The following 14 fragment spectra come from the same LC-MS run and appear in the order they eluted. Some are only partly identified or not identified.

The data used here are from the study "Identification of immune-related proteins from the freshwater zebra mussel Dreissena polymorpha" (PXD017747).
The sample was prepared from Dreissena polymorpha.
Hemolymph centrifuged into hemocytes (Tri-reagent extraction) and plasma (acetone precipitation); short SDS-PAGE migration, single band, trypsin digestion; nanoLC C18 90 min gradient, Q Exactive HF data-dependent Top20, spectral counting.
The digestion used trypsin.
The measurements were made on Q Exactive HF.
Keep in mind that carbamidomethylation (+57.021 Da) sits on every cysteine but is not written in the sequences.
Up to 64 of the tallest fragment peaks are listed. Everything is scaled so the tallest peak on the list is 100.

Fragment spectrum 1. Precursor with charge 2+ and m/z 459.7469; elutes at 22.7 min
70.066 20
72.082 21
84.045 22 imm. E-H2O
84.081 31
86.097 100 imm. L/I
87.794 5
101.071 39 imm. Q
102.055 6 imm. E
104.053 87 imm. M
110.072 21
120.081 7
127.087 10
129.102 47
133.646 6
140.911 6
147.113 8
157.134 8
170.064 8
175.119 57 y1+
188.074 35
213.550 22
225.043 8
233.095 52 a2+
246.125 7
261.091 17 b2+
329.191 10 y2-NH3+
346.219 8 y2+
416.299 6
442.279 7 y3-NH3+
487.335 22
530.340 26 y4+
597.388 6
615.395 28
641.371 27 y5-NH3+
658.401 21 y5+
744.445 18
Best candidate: MEQALK(carb)R, probable

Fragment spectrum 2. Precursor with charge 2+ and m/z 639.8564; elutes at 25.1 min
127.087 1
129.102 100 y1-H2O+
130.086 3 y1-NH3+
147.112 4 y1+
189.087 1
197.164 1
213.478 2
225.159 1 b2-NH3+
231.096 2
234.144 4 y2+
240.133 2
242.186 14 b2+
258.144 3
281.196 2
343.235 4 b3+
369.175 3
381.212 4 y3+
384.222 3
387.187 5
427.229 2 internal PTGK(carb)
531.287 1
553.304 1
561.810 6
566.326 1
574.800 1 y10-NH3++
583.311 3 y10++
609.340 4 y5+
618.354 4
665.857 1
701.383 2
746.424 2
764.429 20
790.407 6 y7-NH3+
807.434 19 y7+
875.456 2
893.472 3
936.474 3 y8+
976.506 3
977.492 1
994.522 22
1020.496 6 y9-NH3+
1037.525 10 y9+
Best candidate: IKTEPTGK(carb)FSK, favoured

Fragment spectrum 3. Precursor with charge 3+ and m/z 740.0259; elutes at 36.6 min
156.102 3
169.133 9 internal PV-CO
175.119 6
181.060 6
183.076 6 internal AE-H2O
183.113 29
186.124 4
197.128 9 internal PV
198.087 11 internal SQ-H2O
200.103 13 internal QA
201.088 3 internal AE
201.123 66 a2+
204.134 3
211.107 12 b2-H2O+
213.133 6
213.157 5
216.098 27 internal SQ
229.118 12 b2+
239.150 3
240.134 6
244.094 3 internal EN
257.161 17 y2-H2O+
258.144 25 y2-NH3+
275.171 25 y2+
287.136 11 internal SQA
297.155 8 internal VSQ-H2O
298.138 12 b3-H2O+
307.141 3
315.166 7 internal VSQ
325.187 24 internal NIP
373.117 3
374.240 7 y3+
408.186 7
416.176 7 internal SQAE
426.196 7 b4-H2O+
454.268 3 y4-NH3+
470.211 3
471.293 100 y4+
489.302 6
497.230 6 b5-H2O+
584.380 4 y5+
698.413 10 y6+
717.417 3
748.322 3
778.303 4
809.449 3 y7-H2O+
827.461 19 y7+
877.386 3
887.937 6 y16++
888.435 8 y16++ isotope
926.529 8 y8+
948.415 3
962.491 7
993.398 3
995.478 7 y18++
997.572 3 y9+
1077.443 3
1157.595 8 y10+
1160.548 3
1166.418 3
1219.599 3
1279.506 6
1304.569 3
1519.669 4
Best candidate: EVSQAESSDKCAVENIPVQK, favoured

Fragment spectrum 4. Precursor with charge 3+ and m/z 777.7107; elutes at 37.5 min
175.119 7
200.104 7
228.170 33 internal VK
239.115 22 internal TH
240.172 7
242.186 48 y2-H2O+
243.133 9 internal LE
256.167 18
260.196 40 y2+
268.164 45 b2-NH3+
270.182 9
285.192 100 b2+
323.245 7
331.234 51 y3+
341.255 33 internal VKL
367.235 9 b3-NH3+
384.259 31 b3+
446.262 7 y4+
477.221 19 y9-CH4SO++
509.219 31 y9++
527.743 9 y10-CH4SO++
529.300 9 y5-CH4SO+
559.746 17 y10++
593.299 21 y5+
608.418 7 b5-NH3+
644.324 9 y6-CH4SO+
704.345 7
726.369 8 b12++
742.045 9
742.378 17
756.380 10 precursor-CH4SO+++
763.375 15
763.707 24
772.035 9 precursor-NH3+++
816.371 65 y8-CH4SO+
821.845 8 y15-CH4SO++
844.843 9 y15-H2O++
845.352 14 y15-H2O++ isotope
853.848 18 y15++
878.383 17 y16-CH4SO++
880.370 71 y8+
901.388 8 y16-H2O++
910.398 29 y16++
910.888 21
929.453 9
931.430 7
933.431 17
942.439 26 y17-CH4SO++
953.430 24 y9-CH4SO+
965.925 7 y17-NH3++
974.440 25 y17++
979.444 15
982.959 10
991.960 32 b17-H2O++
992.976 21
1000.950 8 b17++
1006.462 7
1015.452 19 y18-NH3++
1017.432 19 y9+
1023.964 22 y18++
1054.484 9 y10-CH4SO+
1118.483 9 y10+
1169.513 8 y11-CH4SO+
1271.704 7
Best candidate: IK(carb)VKLESQEDTHGDDM(ox)DALK, favoured or (carb)-IKVKLESQEDTHGDDM(ox)DALK, outside chance
Positional isomers that this scan does not fully resolve.

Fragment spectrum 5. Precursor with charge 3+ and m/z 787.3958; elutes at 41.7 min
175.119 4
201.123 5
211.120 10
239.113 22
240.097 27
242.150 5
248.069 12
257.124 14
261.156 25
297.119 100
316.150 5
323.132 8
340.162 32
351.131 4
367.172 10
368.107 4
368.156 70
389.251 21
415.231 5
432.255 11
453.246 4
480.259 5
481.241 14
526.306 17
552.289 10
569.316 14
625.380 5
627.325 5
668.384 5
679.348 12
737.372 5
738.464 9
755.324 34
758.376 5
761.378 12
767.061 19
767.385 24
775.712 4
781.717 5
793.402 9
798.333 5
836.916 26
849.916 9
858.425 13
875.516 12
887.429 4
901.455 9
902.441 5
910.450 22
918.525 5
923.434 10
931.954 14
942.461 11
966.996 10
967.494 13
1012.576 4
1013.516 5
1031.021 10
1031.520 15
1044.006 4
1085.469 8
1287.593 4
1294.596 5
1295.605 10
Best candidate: none found

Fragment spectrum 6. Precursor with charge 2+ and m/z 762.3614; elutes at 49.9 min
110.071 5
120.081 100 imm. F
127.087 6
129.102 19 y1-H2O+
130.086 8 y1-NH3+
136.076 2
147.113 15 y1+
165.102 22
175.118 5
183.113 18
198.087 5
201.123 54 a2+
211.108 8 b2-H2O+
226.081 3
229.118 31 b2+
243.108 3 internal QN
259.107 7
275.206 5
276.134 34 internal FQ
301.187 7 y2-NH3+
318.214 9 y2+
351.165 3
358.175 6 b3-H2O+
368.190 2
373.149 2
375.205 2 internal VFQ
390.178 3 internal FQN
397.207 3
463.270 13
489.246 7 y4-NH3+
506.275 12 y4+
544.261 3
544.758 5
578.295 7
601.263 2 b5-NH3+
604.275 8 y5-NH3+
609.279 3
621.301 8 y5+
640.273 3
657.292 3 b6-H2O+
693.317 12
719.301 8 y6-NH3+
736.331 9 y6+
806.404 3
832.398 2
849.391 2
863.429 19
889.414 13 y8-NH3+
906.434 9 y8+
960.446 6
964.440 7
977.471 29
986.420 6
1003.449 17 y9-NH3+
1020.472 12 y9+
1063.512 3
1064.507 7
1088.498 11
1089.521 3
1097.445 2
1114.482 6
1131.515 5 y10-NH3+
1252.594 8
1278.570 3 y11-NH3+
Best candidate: EVFQNGLDDGMK(carb)K, probable

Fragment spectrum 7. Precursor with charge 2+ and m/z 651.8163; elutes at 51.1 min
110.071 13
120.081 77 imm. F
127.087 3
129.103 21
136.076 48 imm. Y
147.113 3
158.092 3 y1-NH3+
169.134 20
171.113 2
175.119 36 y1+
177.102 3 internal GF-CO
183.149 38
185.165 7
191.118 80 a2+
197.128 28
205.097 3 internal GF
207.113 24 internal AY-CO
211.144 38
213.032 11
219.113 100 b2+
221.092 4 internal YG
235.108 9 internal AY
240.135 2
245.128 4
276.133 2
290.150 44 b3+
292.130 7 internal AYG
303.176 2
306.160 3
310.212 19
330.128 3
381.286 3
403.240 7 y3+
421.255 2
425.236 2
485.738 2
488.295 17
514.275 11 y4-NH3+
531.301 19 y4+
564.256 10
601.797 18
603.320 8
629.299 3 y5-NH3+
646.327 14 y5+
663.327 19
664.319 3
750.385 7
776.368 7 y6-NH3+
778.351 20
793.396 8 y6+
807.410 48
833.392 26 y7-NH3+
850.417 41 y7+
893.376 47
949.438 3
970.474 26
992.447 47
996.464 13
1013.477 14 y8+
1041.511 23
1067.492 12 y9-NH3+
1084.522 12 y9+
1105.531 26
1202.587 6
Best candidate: AFAYGFDQGK(carb)R, probable

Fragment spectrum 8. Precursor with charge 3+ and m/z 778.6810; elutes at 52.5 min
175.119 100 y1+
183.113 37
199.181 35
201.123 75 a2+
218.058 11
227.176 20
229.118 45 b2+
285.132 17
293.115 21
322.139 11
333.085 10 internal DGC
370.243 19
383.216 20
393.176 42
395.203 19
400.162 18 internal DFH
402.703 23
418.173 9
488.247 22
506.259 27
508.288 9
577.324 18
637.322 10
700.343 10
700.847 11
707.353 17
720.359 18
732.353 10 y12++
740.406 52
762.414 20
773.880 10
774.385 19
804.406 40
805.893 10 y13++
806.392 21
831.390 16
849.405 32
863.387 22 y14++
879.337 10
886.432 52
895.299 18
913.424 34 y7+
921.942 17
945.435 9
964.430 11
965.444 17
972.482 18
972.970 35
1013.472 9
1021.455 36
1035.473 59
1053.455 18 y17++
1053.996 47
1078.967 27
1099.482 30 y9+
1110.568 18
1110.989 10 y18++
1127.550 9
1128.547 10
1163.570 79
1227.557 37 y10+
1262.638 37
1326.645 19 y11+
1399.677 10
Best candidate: IDGCYDFHVKADEM(diox)ELGFR, probable

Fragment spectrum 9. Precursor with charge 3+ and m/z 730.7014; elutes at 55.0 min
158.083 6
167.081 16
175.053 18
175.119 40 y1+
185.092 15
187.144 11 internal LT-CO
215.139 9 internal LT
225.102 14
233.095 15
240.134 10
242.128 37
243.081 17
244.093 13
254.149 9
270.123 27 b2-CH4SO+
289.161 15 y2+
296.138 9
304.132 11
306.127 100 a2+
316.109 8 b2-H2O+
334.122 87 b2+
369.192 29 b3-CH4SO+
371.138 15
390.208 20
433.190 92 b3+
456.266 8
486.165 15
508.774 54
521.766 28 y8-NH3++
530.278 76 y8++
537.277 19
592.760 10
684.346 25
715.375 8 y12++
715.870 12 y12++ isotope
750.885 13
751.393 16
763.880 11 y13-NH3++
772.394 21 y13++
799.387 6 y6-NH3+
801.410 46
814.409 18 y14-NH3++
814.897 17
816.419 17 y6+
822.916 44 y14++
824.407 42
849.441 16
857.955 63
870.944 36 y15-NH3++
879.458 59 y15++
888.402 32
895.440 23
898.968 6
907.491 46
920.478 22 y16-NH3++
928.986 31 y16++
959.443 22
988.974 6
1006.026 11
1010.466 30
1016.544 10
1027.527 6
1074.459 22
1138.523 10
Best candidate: M(ox)WVLTNGVVDSRPCVK(carb)NR, favoured or MW(ox)VLTNGVVDSRPCVK(carb)NR, outside chance
Positional isomers that this scan does not fully resolve.

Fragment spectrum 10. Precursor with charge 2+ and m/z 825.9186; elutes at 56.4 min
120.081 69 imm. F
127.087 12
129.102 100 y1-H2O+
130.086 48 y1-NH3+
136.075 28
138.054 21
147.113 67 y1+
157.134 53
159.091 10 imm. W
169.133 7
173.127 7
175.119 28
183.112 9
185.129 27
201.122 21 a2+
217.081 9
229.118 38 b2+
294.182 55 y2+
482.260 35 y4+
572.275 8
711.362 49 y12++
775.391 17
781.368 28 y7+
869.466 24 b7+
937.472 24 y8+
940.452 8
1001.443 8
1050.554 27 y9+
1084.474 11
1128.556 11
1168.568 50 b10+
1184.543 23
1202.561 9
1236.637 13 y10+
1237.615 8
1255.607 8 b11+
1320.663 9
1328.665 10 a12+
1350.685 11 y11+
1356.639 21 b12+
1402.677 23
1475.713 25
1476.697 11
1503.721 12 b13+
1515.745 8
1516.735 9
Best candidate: IDANWIRPSDSTFK selected as M+1, secure

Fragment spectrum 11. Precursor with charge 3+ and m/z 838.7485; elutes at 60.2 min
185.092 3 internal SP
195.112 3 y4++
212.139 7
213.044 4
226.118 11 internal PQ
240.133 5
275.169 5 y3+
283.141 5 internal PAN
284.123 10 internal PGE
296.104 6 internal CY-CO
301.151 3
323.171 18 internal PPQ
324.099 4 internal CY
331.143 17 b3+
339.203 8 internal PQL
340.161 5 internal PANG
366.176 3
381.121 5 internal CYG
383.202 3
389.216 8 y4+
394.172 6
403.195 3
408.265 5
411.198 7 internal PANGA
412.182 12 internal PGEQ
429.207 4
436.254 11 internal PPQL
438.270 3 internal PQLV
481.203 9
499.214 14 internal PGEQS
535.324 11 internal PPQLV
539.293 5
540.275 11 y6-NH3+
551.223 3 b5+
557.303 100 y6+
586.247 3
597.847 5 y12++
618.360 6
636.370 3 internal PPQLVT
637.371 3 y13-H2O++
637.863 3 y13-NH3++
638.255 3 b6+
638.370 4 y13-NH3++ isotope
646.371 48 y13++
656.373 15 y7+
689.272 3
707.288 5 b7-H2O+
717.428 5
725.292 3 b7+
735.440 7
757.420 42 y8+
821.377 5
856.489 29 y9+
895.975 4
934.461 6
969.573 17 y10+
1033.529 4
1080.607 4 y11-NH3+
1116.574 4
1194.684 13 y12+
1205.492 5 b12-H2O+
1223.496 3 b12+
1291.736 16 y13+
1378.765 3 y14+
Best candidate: GLCYGSSPGEQSPPQLVTVPANGAK, favoured

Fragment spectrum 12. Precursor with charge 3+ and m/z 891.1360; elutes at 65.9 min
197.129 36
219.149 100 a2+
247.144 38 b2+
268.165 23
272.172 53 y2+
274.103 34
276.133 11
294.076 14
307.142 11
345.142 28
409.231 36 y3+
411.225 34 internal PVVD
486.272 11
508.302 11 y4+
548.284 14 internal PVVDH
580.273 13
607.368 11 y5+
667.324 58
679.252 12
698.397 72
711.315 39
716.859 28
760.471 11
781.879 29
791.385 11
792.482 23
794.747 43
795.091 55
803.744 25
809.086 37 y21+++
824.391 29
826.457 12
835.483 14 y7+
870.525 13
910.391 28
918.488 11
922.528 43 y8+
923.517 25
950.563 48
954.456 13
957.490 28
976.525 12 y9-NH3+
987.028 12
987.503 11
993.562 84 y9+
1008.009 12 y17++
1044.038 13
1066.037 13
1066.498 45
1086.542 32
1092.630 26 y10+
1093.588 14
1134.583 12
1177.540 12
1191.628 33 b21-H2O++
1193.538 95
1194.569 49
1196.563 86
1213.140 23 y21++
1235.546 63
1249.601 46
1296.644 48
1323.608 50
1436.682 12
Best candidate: FVPVVDHWGYIEHVASGK(carb)VVHPR, outside chance

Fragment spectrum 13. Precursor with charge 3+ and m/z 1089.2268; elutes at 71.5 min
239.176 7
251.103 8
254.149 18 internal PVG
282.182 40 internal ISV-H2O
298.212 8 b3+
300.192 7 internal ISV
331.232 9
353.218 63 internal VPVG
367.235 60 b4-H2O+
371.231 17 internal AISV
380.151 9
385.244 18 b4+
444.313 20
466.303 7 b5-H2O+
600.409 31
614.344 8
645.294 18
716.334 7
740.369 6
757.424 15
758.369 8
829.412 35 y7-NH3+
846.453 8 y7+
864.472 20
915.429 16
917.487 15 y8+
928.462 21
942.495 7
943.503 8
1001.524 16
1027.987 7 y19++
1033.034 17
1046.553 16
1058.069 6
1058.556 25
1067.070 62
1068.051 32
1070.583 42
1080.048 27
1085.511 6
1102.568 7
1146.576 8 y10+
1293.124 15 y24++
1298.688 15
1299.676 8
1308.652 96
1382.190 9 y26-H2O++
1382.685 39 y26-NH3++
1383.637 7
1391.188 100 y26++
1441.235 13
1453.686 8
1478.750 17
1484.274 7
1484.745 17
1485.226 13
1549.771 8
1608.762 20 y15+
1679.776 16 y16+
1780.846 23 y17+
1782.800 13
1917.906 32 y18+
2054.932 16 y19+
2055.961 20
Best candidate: LAISVPVGNFVIHHTAGGSCTTQAECIGLVR selected as M+1, probable

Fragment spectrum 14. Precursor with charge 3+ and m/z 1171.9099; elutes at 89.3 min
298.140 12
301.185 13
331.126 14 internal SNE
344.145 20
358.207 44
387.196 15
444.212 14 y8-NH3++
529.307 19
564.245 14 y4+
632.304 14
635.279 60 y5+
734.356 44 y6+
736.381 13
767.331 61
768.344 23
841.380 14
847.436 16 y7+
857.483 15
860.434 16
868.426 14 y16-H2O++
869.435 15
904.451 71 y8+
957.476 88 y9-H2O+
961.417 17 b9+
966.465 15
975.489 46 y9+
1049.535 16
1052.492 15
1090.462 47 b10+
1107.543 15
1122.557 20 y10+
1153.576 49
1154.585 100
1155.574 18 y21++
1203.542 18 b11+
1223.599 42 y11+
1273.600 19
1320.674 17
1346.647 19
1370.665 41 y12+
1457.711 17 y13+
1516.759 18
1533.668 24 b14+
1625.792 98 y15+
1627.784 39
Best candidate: MPVSDCSALELSNEIIQPASFTFAGLVACQEK selected as M+1, probable